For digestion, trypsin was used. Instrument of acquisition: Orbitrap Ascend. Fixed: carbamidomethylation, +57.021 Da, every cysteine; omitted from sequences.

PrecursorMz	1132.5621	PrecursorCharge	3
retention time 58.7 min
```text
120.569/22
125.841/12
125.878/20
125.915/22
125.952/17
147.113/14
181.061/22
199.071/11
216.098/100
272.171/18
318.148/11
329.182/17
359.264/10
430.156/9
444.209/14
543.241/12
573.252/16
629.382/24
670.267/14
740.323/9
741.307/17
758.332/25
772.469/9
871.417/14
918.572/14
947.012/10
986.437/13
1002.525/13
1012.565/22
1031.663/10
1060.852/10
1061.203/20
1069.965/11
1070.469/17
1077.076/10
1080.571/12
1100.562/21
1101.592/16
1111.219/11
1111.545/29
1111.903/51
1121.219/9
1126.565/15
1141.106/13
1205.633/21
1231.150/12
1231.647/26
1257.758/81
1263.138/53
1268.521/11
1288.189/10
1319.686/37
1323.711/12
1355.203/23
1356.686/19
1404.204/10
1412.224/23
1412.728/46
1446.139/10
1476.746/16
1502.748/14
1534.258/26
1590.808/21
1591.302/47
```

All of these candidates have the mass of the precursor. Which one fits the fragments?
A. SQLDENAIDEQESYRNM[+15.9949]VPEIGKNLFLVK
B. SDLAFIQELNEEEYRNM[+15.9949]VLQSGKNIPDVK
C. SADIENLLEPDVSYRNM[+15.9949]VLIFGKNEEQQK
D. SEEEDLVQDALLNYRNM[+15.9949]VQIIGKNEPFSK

A - SQLDENAIDEQESYRNM[+15.9949]VPEIGKNLFLVK.

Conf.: 99%
Interpreted peaks: 147.113 = y1, 199.071 = b2-NH3, 216.098 = b2, 329.182 = b3, 359.264 = y3, 430.156 = internal-DENA, 444.209 = b4, 573.252 = b5, 629.382 = y11++, 670.267 = b6-NH3, 740.323 = b7-H2O, 741.307 = b7-NH3, 758.332 = b7, 871.417 = b8, 918.572 = y8, 986.437 = b9, 1031.663 = y9, 1069.965 = b18++, 1070.469 = b18++ isotope, 1077.076 = y18++, 1126.565 = precursor-H2O+++, 1141.106 = y19++, 1205.633 = y20++, 1231.150 = y21-CH4SO++, 1231.647 = y21-CH4SO++ isotope, 1257.758 = y11, 1263.138 = y21++, 1319.686 = y22++, 1355.203 = y23++, 1412.224 = y24++, 1412.728 = y24++ isotope, 1476.746 = y25++, 1534.258 = y26++, 1590.808 = y27++, 1591.302 = y27++ isotope